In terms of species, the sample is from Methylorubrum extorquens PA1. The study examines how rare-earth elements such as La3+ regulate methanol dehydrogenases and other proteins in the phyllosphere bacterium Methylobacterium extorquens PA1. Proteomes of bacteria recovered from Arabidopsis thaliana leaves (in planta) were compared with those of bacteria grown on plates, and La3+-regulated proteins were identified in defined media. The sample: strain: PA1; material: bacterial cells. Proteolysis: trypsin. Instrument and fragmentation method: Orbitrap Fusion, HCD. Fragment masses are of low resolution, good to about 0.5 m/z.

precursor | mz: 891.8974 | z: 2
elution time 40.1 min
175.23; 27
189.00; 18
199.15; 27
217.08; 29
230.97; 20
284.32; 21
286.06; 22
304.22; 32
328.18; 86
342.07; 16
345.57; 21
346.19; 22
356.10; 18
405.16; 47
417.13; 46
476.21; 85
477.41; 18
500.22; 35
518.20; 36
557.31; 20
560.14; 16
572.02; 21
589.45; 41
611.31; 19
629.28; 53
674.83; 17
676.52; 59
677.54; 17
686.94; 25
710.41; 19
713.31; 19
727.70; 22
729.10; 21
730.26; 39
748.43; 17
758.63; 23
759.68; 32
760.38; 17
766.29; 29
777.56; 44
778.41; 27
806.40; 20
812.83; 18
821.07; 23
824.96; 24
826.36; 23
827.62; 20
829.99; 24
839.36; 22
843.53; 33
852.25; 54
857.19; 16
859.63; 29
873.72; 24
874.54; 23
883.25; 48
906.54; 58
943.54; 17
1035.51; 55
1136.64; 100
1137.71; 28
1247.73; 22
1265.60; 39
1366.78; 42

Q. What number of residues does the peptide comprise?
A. Number of residues: 16.

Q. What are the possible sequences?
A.
1. DTEATETEETSLATER (99%)

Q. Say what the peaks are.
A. 175.23: y1, 189.00: a2, 199.15: b2-H2O, 217.08: b2, 304.22: y2, 328.18: b3-H2O, 346.19: b3, 405.16: y3, 417.13: b4, 476.21: y4, 500.22: b5-H2O, 518.20: b5, 589.45: y5, 629.28: b6-H2O, 676.52: y6, 677.54: y6+i, 730.26: b7-H2O, 748.43: b7, 760.38: y7-NH3, 777.56: y7, 778.41: y7+i, 883.25: p-H2O(2+), 906.54: y8, 1035.51: y9, 1136.64: y10, 1137.71: y10+i, 1265.60: y11, 1366.78: y12

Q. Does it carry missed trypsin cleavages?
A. No.

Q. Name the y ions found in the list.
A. y1, y2, y3, y4, y5, y6, y7, y8, y9, y10, y11 and y12.

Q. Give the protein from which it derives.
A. Polyphosphate kinase (ppk, A0A1S1P539), residues 12 to 27.